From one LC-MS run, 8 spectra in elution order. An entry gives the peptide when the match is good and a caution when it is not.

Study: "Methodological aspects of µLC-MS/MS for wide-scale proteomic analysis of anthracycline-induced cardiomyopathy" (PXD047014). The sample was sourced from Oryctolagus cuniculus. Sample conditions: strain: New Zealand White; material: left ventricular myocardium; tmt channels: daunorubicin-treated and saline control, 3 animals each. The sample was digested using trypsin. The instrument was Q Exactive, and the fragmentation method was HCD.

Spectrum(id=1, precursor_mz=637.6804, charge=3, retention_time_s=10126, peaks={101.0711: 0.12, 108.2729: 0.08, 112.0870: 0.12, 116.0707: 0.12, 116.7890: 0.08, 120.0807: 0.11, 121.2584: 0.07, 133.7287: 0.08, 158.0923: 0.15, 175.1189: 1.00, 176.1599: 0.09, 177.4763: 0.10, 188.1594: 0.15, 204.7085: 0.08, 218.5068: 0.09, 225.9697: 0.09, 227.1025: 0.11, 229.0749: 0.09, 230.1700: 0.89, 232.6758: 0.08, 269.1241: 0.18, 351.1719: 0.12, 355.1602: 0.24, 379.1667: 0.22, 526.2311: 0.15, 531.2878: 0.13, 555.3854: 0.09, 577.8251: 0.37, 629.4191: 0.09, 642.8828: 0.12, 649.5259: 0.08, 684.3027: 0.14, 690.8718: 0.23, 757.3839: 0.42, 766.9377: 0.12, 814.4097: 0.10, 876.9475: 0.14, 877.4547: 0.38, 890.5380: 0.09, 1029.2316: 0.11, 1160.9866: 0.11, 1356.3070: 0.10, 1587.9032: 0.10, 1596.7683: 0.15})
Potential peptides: {"[+229.1629]-C[+45.9877]FTGLK[+229.1629]PEQVER": "99%"}
Neutral mass: 1910.019 Da
Interpreted peaks: 101.0711 -> imm. Q | 112.0870 -> imm. R-NH3 | 120.0807 -> imm. F | 158.0923 -> y1-NH3 | 175.1189 -> y1 | 227.1025 -> internal-PE | 230.1700 -> cleaved tag | 351.1719 -> a1 | 355.1602 -> internal-PEQ | 379.1667 -> b1 | 526.2311 -> b2 | 531.2878 -> y4 | 577.8251 -> b6 2+ | 629.4191 -> internal-TGLK[+229.1629] | 642.8828 -> y9 2+ | 684.3027 -> b4 | 690.8718 -> b8 2+ | 757.3839 -> y6 | 766.9377 -> y11 2+

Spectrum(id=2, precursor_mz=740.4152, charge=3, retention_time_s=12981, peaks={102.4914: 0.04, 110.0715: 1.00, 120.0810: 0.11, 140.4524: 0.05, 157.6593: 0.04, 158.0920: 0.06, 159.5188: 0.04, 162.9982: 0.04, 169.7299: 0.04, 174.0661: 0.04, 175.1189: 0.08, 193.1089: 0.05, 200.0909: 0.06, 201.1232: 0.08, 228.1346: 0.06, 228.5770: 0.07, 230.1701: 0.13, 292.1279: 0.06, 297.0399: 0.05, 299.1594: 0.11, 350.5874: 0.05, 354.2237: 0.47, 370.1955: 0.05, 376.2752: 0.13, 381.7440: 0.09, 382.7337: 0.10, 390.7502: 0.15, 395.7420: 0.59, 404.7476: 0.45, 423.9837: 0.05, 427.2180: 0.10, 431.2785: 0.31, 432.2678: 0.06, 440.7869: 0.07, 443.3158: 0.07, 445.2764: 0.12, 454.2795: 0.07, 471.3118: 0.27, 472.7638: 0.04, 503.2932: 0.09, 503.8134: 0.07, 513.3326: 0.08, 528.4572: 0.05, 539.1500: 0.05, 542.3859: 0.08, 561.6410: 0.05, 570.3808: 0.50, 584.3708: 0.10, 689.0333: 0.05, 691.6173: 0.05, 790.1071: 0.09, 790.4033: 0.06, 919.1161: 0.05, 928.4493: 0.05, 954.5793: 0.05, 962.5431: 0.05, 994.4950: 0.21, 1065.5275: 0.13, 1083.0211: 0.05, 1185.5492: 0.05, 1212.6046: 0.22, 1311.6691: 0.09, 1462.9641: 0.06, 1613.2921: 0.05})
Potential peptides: {"[+229.1629]-IGAVHTVVFAGFSAESLAGR picked at isotope +1": "99%"}
Protein match: Propionate--CoA ligase (ACSS1, G1T4S6) | Neutral mass: 2218.224 Da (M+1 peak)
Interpreted peaks: 110.0715 -> imm. H | 120.0810 -> imm. F | 158.0920 -> y1-NH3 | 175.1189 -> y1 | 201.1232 -> internal-TV | 228.1346 -> internal-GAV | 230.1701 -> cleaved tag | 292.1279 -> internal-GFS | 354.2237 -> b5 2+ | 395.7420 -> b6-H2O 2+ | 404.7476 -> b6 2+ | 443.3158 -> a3 | 445.2764 -> b7-H2O 2+ | 454.2795 -> b7 2+ | 471.3118 -> b3 | 503.2932 -> y5 | 503.8134 -> b8 2+ | 542.3859 -> a4 | 570.3808 -> b4 | 790.4033 -> y8 | 994.4950 -> y10 | 1065.5275 -> y11 | 1212.6046 -> y12 | 1311.6691 -> y13

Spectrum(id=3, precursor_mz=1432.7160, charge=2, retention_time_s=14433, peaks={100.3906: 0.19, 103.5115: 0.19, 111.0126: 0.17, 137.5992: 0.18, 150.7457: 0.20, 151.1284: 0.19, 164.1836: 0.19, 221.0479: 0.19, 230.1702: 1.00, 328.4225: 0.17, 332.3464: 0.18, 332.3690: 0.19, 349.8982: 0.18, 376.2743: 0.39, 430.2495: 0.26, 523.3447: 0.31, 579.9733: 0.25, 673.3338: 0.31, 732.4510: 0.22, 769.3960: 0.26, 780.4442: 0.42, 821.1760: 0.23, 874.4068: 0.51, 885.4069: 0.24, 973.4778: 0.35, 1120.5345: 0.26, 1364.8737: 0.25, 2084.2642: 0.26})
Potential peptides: {"[+229.1629]-AEGAN[+0.9840]SNVFSMFEQTQIQEFK[+229.1629]": "80%", "[+229.1629]-AEGANSN[+0.9840]VFSMFEQTQIQEFK[+229.1629]": "5%"}
The doubt is over which residue is modified.
Protein match: Myosin regulatory light chain 2, ventricular/cardiac muscle isoform (MYL2, Q7M2V4) | Neutral mass: 2863.417 Da
Interpreted peaks (top candidate): 230.1702 -> cleaved tag | 376.2743 -> y1 | 430.2495 -> b2 | 523.3447 -> y2 | 673.3338 -> b5 | 780.4442 -> y4 | 874.4068 -> b7 | 973.4778 -> b8 | 1120.5345 -> b9

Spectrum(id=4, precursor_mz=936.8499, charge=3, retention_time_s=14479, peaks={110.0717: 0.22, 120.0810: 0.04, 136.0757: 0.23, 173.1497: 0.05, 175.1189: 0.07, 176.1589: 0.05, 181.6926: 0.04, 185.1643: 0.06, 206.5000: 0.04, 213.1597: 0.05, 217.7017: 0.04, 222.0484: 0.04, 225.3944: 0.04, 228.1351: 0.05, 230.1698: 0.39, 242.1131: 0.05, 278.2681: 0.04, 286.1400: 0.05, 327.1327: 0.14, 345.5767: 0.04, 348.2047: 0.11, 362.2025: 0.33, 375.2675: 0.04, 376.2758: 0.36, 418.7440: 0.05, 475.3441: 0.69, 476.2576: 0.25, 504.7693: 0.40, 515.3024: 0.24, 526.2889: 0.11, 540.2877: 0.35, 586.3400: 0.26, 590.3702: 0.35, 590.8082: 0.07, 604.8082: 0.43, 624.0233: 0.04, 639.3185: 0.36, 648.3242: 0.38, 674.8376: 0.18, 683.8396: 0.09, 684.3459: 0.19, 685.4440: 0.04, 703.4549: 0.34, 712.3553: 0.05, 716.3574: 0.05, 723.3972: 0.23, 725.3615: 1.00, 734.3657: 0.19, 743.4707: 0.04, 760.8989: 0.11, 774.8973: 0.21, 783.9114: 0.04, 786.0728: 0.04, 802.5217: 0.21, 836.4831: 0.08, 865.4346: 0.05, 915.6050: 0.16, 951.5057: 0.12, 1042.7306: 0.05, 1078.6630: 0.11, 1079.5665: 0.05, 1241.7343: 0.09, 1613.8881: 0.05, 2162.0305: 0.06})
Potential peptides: {"[+229.1629]-VADAHLDGAESATVYYLVLDVK[+229.1629] picked at isotope +1": "99%"}
Protein match: Histidine-rich glycoprotein (HRG, Q28640) | Neutral mass: 2807.528 Da (M+1 peak)
Interpreted peaks: 110.0717 -> imm. H | 136.0757 -> imm. Y | 185.1643 -> internal-LV-CO | 213.1597 -> internal-LV | 230.1698 -> cleaved tag | 286.1400 -> internal-LDG | 327.1327 -> internal-YY | 362.2025 -> b5 2+ | 376.2758 -> y1 | 418.7440 -> b6 2+ | 475.3441 -> y2 | 476.2576 -> b7 2+ | 504.7693 -> b8 2+ | 515.3024 -> b3 | 540.2877 -> b9 2+ | 586.3400 -> b4 | 590.3702 -> y3 | 604.8082 -> b10 2+ | 639.3185 -> b11-H2O 2+ | 648.3242 -> b11 2+ | 674.8376 -> b12-H2O 2+ | 683.8396 -> b12 2+ | 684.3459 -> b12 2+ M+1 | 685.4440 -> y4-H2O | 703.4549 -> y4 | 723.3972 -> b5 | 725.3615 -> b13-H2O 2+ | 734.3657 -> b13 2+ | 774.8973 -> b14-H2O 2+ | 802.5217 -> y5 | 836.4831 -> b6 | 865.4346 -> b15 2+ | 915.6050 -> y6 | 951.5057 -> b7 | 1078.6630 -> y7 | 1079.5665 -> b9 | 1241.7343 -> y8

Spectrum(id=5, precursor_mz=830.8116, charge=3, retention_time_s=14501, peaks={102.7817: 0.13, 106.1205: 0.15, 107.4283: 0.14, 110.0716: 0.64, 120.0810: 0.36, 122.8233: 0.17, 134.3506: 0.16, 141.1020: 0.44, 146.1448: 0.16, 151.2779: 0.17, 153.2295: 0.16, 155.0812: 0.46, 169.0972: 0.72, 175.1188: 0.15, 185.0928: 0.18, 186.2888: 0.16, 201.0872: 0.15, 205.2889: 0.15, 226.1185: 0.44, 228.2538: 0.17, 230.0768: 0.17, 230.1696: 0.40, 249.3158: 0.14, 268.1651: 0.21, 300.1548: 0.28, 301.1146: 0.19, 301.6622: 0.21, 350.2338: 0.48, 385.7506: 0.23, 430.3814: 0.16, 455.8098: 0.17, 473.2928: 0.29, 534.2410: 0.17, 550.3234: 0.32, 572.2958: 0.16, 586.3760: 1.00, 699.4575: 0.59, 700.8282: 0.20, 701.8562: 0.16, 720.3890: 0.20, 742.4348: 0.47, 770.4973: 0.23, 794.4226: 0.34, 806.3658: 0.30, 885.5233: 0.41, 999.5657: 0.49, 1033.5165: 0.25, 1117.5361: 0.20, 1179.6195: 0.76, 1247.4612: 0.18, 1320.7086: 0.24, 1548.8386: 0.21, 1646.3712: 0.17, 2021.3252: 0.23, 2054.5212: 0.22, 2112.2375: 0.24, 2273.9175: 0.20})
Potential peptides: {"[+229.1629]-GSVLLADNVIVPGAPDFLAHVR picked at isotope +1": "90%"}
Protein match: Catechol O-methyltransferase (COMT, A0A5F9DRQ6) | Neutral mass: 2489.413 Da (M+1 peak)
Interpreted peaks: 110.0716 -> imm. H | 120.0810 -> imm. F | 175.1188 -> y1 | 226.1185 -> internal-PGA | 230.1696 -> cleaved tag | 300.1548 -> internal-LAD | 301.1146 -> internal-ADN | 473.2928 -> b3 | 586.3760 -> b4 | 699.4575 -> b5 | 742.4348 -> y6 | 770.4973 -> b6 | 885.5233 -> b7 | 999.5657 -> b8 | 1179.6195 -> y11

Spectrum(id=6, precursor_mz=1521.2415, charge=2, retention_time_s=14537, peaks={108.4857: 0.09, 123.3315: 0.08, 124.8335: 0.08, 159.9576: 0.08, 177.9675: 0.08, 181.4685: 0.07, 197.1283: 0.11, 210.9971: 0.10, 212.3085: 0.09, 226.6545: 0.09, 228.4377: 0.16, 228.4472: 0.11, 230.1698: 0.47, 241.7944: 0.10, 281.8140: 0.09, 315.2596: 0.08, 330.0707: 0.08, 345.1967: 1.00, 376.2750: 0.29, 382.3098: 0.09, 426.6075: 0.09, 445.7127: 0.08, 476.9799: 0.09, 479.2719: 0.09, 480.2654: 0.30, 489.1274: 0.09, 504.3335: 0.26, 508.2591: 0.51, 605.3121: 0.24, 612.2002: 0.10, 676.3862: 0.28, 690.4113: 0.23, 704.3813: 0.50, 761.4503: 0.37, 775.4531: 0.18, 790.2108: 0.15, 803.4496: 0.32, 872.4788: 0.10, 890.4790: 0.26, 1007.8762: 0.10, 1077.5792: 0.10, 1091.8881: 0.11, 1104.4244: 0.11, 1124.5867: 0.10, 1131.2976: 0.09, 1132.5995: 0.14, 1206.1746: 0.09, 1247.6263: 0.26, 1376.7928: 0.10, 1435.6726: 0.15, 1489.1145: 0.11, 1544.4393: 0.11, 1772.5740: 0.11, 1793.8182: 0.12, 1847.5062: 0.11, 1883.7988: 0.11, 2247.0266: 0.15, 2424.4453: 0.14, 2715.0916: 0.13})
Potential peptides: {"[+229.1629]-DYPVVSIEDPFDQDDWEAWQK[+229.1629] picked at isotope +1": "98%"}
Protein match: Enolase (ENO1, A0A5F9CNK2) | Neutral mass: 3040.468 Da (M+1 peak)
Interpreted peaks: 197.1283 -> internal-PV | 230.1698 -> cleaved tag | 345.1967 -> b1 | 376.2750 -> y1 | 480.2654 -> a2 | 504.3335 -> y2 | 508.2591 -> b2 | 605.3121 -> b3 | 676.3862 -> a4 | 690.4113 -> y3 | 704.3813 -> b4 | 761.4503 -> y4 | 775.4531 -> a5 | 803.4496 -> b5 | 890.4790 -> b6 | 1132.5995 -> b8 | 1247.6263 -> b9 | 1793.8182 -> y12

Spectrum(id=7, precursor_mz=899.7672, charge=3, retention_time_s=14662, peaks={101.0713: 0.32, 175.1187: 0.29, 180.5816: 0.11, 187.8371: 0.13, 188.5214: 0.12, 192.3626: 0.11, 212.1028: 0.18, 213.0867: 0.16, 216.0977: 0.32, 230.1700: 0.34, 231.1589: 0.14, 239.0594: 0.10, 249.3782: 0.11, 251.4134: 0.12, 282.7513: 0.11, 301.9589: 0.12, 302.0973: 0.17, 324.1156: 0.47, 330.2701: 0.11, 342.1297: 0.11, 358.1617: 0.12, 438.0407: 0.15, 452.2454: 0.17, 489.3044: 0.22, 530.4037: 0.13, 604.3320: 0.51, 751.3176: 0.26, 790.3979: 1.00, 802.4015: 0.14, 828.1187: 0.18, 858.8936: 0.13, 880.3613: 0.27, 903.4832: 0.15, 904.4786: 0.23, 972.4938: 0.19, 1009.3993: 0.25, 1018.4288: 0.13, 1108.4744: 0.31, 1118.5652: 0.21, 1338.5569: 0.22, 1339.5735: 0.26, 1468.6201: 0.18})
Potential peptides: {"K[+229.1629]MDADLSQLQTEVEEAVQEC[+45.9877]R": "98%"}
Protein match: Myosin-7 (MYH7, G1TW48) | Neutral mass: 2696.280 Da
Interpreted peaks: 101.0713 -> imm. Q | 175.1187 -> y1 | 216.0977 -> internal-SQ | 230.1700 -> cleaved tag | 302.0973 -> internal-DAD | 324.1156 -> y2 | 330.2701 -> a1 | 358.1617 -> internal-EVE | 452.2454 -> b6 2+ | 489.3044 -> b2 | 604.3320 -> b3 | 751.3176 -> y6 | 790.3979 -> b5 | 880.3613 -> y7 | 903.4832 -> b6 | 972.4938 -> b7-H2O | 1009.3993 -> y8 | 1108.4744 -> y9 | 1118.5652 -> b8 | 1338.5569 -> y11

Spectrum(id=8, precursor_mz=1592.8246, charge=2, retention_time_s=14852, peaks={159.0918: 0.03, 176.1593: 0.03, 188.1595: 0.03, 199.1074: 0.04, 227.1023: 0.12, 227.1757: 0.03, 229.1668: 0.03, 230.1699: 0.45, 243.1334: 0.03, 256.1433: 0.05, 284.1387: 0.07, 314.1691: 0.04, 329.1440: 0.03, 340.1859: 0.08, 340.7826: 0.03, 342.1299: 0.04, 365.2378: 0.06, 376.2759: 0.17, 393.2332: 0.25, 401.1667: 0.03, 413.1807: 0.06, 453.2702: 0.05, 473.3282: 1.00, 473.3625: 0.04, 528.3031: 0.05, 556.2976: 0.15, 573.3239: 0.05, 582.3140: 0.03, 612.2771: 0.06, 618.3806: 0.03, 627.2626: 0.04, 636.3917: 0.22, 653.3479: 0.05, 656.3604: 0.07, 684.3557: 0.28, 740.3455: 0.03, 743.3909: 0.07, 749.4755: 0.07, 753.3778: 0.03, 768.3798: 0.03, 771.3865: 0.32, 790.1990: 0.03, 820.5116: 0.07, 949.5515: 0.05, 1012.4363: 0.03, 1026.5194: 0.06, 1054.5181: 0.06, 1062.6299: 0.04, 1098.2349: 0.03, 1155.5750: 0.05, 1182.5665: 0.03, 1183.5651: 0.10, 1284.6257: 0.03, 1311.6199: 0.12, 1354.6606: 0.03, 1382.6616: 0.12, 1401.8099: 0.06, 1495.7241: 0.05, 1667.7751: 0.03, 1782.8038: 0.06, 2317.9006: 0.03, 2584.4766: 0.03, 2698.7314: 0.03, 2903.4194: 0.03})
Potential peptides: {"[+229.1629]-YYQSPWEQAIGDDPELLEALYPK[+229.1629] picked at isotope +1": "99%"}
Protein match: Myozenin 2 (MYOZ2, A0A5F9C8L8) | Neutral mass: 3183.635 Da (M+1 peak)
Interpreted peaks: 159.0918 -> imm. W | 199.1074 -> internal-PE-CO | 227.1023 -> internal-PE | 227.1757 -> internal-LL | 230.1699 -> cleaved tag | 243.1334 -> internal-EL | 256.1433 -> internal-PW-CO | 284.1387 -> internal-PW | 314.1691 -> internal-LEA | 329.1440 -> internal-EQA | 340.1859 -> internal-PEL | 342.1299 -> internal-DPE | 365.2378 -> a1 | 376.2759 -> y1 | 393.2332 -> b1 | 401.1667 -> internal-IGDD | 413.1807 -> internal-PWE | 453.2702 -> internal-PELL | 473.3282 -> y2 | 528.3031 -> a2 | 556.2976 -> b2 | 582.3140 -> internal-PELLE | 612.2771 -> internal-PWEQA | 618.3806 -> y3-H2O | 636.3917 -> y3 | 653.3479 -> internal-PELLEA | 656.3604 -> a3 | 684.3557 -> b3 | 743.3909 -> a4 | 749.4755 -> y4 | 753.3778 -> b4-H2O | 771.3865 -> b4 | 820.5116 -> y5 | 949.5515 -> y6 | 1026.5194 -> a6 | 1054.5181 -> b6 | 1062.6299 -> y7 | 1183.5651 -> b7 | 1311.6199 -> b8 | 1354.6606 -> a9 | 1382.6616 -> b9 | 1401.8099 -> y10 | 1667.7751 -> b12 | 1782.8038 -> b13